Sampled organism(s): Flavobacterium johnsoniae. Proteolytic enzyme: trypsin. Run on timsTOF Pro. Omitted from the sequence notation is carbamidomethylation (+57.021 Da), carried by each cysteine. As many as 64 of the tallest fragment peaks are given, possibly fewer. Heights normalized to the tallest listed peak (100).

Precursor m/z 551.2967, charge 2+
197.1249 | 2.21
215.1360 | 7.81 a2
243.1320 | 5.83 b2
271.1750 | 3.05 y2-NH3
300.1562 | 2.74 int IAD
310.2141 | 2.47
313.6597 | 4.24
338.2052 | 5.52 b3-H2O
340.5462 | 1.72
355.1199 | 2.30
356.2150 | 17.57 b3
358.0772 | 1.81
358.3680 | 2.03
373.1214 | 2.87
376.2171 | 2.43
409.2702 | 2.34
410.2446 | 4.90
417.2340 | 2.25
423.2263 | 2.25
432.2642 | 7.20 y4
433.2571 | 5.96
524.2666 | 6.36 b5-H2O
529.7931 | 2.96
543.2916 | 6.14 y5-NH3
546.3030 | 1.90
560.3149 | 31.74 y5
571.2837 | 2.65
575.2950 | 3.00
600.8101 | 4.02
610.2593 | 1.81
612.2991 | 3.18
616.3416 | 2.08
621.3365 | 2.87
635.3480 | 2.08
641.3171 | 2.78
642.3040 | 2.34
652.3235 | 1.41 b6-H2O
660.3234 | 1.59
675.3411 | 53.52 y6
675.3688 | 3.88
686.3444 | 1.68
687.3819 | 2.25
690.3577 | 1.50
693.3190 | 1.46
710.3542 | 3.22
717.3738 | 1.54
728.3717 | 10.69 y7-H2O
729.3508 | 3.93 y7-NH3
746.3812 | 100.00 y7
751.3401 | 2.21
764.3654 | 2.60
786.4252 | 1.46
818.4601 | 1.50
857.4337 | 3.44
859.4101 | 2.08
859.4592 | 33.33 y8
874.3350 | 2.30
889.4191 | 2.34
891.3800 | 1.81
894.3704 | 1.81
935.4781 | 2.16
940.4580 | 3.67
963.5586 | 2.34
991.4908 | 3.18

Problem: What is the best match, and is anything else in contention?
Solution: ELIADQGSIR, high, 99%

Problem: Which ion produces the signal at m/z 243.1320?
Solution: The signal at m/z 243.1320 is annotated b2: the first 2 residues (EL), charge 1+.